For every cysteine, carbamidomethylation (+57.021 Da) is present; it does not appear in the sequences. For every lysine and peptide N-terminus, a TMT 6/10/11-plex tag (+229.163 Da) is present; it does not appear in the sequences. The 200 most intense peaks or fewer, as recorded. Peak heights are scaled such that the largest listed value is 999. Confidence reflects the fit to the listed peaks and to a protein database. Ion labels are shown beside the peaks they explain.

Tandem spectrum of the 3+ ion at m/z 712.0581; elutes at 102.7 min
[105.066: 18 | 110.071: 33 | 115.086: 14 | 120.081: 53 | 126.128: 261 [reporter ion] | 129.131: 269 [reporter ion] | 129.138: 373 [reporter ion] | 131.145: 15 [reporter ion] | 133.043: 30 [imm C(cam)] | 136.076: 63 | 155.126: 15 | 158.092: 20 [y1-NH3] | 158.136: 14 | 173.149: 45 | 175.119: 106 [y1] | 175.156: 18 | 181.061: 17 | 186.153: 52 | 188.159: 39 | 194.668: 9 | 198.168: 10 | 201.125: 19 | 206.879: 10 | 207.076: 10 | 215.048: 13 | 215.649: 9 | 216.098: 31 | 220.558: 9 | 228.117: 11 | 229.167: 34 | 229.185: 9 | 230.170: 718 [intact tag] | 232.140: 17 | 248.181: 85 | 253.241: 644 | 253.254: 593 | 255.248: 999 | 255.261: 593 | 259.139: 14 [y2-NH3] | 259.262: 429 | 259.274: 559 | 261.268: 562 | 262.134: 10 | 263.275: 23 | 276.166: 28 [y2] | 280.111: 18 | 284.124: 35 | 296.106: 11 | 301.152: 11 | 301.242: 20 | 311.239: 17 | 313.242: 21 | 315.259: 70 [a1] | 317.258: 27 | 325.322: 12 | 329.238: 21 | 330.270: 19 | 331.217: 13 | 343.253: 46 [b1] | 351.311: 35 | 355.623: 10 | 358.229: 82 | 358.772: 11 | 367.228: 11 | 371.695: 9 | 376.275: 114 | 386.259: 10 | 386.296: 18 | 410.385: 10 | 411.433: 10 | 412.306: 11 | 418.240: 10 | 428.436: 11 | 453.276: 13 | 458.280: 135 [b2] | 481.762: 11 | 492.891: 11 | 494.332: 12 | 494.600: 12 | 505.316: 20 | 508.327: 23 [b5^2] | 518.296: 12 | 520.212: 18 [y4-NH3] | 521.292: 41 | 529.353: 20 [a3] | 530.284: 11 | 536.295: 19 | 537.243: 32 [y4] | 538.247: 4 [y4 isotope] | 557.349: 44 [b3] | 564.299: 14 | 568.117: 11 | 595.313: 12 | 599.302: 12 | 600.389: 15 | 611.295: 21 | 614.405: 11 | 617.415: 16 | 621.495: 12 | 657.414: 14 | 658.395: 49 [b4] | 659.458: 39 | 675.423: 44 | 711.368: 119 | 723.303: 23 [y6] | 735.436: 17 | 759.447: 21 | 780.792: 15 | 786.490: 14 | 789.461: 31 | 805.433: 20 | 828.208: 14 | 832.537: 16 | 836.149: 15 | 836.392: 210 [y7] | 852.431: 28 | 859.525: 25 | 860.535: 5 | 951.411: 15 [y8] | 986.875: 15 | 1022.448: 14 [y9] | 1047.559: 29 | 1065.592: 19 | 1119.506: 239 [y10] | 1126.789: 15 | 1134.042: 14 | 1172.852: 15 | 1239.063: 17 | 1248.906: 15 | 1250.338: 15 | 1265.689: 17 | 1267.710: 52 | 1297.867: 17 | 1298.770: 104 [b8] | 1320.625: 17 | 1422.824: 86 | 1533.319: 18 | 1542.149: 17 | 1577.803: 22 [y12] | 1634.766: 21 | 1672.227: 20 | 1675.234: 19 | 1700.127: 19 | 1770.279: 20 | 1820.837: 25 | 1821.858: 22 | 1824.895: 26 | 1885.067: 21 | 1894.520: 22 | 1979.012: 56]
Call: LDVTKPADIGECTTR, 0.90
PTMs: only the fixed ones
Cleavages seen: 12 of 14
Protein: C-factor (MGAL_10B065246, A0A8B6BTT4)
Residues: 63-77

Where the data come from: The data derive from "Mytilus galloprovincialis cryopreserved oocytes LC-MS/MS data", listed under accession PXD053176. Derived from Mytilus galloprovincialis. Proteins were digested with trypsin. Source instrument: LTQ Orbitrap Elite.